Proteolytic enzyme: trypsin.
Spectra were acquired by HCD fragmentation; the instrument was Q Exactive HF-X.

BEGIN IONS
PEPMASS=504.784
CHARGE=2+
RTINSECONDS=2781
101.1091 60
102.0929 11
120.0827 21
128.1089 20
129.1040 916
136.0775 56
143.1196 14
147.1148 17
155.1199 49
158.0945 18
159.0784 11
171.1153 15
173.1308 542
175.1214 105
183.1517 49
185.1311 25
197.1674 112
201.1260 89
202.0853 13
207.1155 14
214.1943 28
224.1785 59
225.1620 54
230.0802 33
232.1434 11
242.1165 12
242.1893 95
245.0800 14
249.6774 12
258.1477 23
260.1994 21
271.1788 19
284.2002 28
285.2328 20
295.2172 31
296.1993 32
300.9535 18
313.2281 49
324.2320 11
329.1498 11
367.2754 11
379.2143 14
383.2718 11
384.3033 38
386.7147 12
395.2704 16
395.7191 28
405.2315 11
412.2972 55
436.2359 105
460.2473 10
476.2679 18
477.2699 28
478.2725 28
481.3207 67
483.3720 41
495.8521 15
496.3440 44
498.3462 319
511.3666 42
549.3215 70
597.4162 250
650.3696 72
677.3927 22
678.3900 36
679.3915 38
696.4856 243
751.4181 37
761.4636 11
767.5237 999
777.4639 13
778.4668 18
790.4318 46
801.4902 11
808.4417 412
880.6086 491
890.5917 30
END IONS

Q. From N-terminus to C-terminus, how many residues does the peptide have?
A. Number of residues: 10.

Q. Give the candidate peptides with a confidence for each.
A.
#1 SIGTTLGFGR [very strong]

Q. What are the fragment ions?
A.
- F immonium, 120.0827
- y1-NH3, 158.0945
- a2, 173.1308
- y1, 175.1214
- b2, 201.1260
- y2, 232.1434
- b3, 258.1477
- y3, 379.2143
- y8-H2O^2, 395.7191
- y4, 436.2359
- b5, 460.2473
- y5, 549.3215
- y6, 650.3696
- y7, 751.4181
- y8-H2O, 790.4318
- y8, 808.4417

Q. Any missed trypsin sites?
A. No site was missed.

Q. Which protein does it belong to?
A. ATP-grasp domain-containing protein (KII88_00955, A0AB35FX43, Leuconostoc gelidum), residues 386 to 395 (other genes whose proteins hold it: 2).